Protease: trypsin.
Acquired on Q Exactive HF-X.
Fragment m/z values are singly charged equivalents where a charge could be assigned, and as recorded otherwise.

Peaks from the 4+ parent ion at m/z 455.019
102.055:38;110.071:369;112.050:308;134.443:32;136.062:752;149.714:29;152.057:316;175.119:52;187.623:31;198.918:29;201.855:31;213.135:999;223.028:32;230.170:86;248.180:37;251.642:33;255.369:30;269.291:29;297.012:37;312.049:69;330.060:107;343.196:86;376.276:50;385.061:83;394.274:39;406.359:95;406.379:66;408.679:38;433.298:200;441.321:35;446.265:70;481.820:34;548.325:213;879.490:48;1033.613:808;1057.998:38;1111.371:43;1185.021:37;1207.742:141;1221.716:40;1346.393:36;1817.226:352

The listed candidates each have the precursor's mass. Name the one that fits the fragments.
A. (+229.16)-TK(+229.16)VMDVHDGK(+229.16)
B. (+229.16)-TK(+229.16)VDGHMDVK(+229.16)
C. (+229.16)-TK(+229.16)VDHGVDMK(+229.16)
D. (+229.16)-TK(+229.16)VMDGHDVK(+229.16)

Option A. In terms of matched b and y ions, the counts are 6 for A, 2 for B, 2 for C and 3 for D.

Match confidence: high
Marked peaks:
110.071 Imm-H
230.170 cleaved tag
343.196 y4²⁺
376.276 y1
394.274 b3²⁺
433.298 y2
548.325 y3
1033.613 b5